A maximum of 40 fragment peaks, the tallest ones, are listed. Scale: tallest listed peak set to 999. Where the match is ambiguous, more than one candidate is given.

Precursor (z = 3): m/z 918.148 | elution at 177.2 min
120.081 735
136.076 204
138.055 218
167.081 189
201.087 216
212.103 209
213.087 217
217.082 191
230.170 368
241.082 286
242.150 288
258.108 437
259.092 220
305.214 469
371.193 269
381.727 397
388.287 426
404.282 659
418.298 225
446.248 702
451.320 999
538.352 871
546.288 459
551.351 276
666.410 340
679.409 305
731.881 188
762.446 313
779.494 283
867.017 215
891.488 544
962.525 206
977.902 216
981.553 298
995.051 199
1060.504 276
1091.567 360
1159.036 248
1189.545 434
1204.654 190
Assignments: F immonium = 120.081 | int EA = 201.087 | int LQ = 242.150 | int QE = 258.108 | whole tag = 305.214 | int ELQ = 371.193 | b1 = 404.282 | y1 = 451.320 | y2 = 538.352 | b2 = 551.351 | y3 = 666.410 | b3 = 679.409 | b4-H3PO4 = 762.446 | y4 = 779.494 | b5-H3PO4 = 891.488 | b6-H3PO4 = 962.525 | y6 = 981.553 | b6 = 1060.504 | b7-H3PO4 = 1091.567 | b7 = 1189.545 | b8-H3PO4 = 1204.654
Best candidate: [TMTpro]-VFQT[Phospho]EAELQEVISDLQSK[TMTpro]
Chance of being right: 99%
PTMs: a TMTpro tag on the N-terminus, phosphorylation on T4 and a TMTpro tag on K18
Chemical formula: C106[13C]14H197N24[15N]4O42P
Theoretical neutral mass: 2751.4229 Da
Share of listed intensity explained: 62%
Bond coverage: 10 of 17
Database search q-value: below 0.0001
Protein: DNA repair protein RAD50 (RAD50, Q92878)
Measured neutral mass: 2751.422 Da
Order not shown by the fragments: T4-A6, L8-I12, S13-D14

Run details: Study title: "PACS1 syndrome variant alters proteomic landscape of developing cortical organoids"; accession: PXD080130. Sample species: Homo sapiens. Conditions of this sample: material: cortical organoids. Protease for the digest: trypsin. Fragment spectra were generated by HCD and measured on Orbitrap Fusion Lumos.